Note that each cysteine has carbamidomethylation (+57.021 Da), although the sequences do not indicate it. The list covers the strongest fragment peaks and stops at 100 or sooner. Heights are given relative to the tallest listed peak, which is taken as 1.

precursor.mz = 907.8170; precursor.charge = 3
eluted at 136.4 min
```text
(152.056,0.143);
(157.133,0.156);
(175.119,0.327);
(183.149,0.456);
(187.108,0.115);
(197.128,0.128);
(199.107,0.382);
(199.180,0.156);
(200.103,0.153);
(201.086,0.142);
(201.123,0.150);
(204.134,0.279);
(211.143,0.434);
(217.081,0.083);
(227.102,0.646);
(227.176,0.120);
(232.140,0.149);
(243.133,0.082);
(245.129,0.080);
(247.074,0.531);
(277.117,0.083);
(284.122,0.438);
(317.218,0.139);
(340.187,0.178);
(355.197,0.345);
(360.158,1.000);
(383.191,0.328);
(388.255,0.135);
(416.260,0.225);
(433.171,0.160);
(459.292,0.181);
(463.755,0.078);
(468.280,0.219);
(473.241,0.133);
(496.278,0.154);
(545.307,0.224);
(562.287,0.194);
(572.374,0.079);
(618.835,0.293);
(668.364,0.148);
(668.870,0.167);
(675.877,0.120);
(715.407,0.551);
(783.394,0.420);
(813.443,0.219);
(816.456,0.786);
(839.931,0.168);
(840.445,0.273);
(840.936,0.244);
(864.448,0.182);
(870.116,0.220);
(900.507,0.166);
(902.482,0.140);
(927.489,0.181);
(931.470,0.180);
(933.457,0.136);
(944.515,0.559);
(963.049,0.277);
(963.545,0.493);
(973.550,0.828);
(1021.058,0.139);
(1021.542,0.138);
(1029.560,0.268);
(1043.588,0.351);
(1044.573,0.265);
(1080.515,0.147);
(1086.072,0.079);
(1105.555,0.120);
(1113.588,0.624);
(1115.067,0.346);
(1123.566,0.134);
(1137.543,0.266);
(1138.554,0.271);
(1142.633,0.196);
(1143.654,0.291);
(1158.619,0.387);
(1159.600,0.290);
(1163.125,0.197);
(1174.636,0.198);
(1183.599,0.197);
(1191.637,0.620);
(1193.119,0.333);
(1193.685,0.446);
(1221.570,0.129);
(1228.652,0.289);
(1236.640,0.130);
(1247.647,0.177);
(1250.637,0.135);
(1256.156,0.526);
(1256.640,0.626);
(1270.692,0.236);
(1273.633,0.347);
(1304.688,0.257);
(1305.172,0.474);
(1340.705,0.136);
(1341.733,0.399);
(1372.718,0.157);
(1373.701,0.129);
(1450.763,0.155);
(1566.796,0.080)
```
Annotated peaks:
* 175.119 = y1 +R
* 232.140 = y2 +G
* 416.260 = y4 +AL
* 545.307 = y5 +E
* 715.407 = y7 +GL
* 816.456 = y8 +T
* 944.515 = y9 +Q
* 1043.588 = y10 +V
* 1158.619 = y11 +D
* 1273.633 = y12 +D
* 1372.718 = y13 +V
* 963.049 = y18++
* 1113.588 = y21++ +GED
* 1163.125 = y22++ +V
* 1191.637 = y23++ +G
* 1256.156 = y24++ +E
* 1304.688 = y25++ +P
* 211.143 = b2 +IP
* 340.187 = b3 +E
* 496.278 = b5 +GV
* 1123.566 = b11
* 562.287 = b11++
* 1236.640 = b12 +L
* 618.835 = b12++
* 839.931 = b16++
* 927.489 = y9-NH3
* 463.755 = y9-H2O++
* 1247.647 = y24-NH3++
* 1105.555 = b11-H2O
* 183.149 = a2
* 468.280 = a5
* 284.122 = internal-PEG
* 383.191 = internal-PEGV
* 963.545 = y18++ iso1
Assignment: IPEGVGEDGRLLLVDDVQTGLEALGR (confidence 99%)
Molecular formula: C117H197N33O41
Stretches of unproven order: G6-D8, G9-L11, G20-L21, A23-L24

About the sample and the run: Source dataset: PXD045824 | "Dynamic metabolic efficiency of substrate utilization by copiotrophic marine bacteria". The study's record names Alteromonas macleodii and Ruegeria pomeroyi DSS-3. Experimental condition: strain: DSS-3; material: cells; medium: glucose + acetate. Digestion was done with trypsin. MS used: Orbitrap Fusion.